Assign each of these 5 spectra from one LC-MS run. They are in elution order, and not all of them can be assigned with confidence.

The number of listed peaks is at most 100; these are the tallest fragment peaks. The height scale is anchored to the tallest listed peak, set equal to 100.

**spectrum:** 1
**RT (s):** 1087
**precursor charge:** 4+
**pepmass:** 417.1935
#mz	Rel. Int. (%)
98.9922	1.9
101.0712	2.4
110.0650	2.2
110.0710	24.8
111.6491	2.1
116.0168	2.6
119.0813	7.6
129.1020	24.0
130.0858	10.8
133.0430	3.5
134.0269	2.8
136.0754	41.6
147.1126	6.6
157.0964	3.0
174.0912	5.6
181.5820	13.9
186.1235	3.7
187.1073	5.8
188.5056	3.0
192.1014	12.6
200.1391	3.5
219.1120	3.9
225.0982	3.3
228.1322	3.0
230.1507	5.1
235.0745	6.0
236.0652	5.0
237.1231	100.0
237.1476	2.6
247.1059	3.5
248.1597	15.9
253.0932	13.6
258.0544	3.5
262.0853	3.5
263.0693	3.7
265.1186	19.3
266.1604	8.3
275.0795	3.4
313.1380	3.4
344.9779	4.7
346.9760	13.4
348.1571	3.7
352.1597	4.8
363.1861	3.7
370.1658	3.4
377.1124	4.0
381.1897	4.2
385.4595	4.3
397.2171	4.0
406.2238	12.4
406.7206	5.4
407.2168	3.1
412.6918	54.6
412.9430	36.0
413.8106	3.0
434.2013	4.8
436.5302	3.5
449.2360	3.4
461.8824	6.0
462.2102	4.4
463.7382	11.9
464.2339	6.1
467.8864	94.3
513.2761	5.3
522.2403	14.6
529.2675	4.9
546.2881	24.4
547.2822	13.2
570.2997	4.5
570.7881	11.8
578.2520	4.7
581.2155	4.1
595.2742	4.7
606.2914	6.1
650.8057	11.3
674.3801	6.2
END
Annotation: y1 (147.11), y2 (248.16), y4 (449.24), y5 (546.29), y6 (674.38), y7²⁺ (406.22), y8²⁺ (463.74), y9²⁺ (513.28), y10²⁺ (570.79), y11²⁺ (650.81), y11³⁺ (434.20), y12³⁺ (467.89), y13³⁺ (522.24), b2 (265.12), y1-H2O (129.10), y1-NH3 (130.09), y2-H2O (230.15), y5-NH3 (529.27), y7-H2O²⁺ (397.22), b2-H2O (247.11), b3-H2O (348.16), a2 (237.12), p-H2O⁴⁺ (412.69), p-NH3⁴⁺ (412.94), int DH-CO (225.10), int DH (253.09), int TC[+57.0215] (262.09), int HK (266.16), int VDH (352.16), int TC[+57.0215]N[+0.9840] (377.11), int DHK (381.19), H immonium (110.07), C(cam) immonium (133.04), Y immonium (136.08)
Putative IDs:
1. TYTC[+57.0215]N[+0.9840]VDHKPSNTK, probability 0.98
Cleavages seen: 12 of 13
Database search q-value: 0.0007

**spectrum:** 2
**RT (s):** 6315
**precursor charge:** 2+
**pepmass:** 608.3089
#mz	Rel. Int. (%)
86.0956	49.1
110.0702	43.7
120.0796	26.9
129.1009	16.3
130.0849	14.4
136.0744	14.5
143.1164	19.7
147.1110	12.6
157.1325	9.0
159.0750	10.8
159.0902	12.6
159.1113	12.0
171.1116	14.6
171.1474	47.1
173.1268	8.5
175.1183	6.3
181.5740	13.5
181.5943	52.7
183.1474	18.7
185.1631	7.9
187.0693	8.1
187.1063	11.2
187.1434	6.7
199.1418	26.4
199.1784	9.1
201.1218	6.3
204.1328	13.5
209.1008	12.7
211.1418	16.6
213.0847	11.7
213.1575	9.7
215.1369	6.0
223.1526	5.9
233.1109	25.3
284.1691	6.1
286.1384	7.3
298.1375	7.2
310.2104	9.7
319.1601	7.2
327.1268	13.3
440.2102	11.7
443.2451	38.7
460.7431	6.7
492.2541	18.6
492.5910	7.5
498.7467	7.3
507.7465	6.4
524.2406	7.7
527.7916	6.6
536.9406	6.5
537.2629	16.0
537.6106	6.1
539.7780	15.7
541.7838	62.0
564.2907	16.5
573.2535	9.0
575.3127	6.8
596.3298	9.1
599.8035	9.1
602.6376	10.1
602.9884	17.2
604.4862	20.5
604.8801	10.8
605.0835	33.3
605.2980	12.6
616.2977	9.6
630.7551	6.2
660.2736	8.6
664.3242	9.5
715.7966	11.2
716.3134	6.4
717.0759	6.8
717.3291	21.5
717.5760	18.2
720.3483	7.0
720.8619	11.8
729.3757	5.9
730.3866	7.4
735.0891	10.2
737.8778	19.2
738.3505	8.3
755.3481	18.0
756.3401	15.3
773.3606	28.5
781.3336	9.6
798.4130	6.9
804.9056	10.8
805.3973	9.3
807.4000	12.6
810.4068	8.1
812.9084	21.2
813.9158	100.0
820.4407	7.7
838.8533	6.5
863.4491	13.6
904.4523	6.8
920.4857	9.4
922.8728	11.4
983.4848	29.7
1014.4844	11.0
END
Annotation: y2 (233.11), y4 (443.25), b5 (573.25), b6 (660.27), b7 (773.36), b9 (983.48), b2-H2O (213.08), b3-H2O (327.13), b4-H2O (440.21), b7-H2O (755.35), b7-NH3 (756.34), L/I immonium (86.10)
Putative IDs:
1. ETNLDSLPLVD, probability 0.60

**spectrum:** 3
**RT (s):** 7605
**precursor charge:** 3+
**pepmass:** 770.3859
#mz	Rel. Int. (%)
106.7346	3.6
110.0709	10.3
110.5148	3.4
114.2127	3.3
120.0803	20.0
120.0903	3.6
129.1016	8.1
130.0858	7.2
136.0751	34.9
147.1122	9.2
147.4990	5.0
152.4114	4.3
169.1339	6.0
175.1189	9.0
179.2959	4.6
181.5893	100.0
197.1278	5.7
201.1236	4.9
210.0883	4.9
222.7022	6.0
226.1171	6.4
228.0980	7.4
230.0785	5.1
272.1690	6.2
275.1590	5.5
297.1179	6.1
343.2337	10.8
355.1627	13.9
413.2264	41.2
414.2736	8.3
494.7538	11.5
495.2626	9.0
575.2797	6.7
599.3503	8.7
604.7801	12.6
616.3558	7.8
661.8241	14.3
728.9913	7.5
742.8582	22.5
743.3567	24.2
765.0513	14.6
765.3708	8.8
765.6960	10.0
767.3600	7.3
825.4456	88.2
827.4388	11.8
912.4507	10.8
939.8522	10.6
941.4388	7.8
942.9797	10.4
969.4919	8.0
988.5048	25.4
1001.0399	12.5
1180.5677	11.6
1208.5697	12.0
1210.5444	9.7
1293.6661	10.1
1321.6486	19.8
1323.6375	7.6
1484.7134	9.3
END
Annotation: y1 (147.11), y3 (343.23), y4 (414.27), y6 (599.35), y8 (825.45), y8²⁺ (413.23), y9 (988.50), y9²⁺ (494.75), y16²⁺ (912.45), b11 (1208.57), b12 (1321.65), b13 (1484.71), y1-H2O (129.10), y1-NH3 (130.09), b4-H2O (355.16), a11 (1180.57), Y immonium (136.08)
Putative IDs:
1. DGTVLC[+57.0215]ELINALYPEGQAPVK, carrying a sodium ion in place of a proton (+21.982 Da) at an undetermined site, probability 0.40

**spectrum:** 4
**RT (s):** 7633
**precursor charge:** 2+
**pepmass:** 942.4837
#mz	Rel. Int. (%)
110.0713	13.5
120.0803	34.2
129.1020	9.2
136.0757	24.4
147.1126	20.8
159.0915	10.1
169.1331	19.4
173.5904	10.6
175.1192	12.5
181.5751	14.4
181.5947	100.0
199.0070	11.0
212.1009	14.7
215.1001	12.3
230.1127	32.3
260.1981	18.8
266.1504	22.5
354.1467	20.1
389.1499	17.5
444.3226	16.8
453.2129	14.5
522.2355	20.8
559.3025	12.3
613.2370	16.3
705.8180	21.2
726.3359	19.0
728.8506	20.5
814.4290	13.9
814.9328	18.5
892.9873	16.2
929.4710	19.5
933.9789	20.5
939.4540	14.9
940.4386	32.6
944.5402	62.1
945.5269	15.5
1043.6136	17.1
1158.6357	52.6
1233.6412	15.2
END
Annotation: y1 (147.11), y2 (260.20), y4 (444.32), y9 (944.54), y10 (1043.61), y11 (1158.64), y15²⁺ (814.43), b3 (354.15), b4 (453.21), b5 (613.24), b6 (726.34), b8 (940.44), y1-H2O (129.10), p-NH3²⁺ (933.98), int C[+57.0215]ID (389.15), y15²⁺ isotope (814.93)
Putative IDs:
1. C[+39.9949]LPVC[+57.0215]IDVGTDNIALLK, probability 0.75

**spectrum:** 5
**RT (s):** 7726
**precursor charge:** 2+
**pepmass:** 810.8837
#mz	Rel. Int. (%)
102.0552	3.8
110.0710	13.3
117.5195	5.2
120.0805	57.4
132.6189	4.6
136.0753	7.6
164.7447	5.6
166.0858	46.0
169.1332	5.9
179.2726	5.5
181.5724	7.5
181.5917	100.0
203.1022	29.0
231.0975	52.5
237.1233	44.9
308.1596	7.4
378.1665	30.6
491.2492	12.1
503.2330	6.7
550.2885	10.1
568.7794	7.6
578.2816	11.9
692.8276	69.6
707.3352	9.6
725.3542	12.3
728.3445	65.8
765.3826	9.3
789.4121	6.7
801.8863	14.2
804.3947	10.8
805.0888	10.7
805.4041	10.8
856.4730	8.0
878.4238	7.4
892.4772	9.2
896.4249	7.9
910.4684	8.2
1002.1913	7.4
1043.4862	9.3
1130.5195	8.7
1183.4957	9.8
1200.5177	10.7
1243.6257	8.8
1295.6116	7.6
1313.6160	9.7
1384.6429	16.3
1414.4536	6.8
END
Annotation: y1 (166.09), y2 (237.12), y3 (308.16), y5 (550.29), y7 (765.38), y8 (896.42), y9 (1043.49), y10 (1130.52), b2 (231.10), b3 (378.17), b4 (491.25), b5 (578.28), b6 (725.35), b10 (1200.52), b11 (1313.62), b12 (1384.64), b6-H2O (707.34), b10-NH3 (1183.50), b11-H2O (1295.61), a2 (203.10), p-H2O²⁺ (801.89), E immonium (102.06), F immonium (120.08)
Putative IDs:
1. TEFLSFMNTELAAF, probability 0.99
Cleavages seen: 11 of 13
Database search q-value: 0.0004
Protein match: Protein S100-A11 (S100A11, P31949)

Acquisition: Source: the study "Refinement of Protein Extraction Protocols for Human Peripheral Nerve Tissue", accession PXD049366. Sample species: Homo sapiens. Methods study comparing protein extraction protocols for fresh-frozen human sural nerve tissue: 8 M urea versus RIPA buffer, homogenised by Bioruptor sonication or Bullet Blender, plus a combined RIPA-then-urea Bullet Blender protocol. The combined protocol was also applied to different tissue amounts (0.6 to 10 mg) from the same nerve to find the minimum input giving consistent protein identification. Conditions of this sample: material: sural nerve tissue, fresh frozen; extract: RIPA buffer, Bullet Blender. The digesting enzyme was trypsin. The fragmentation method was HCD, and the measurements were made on Orbitrap Eclipse.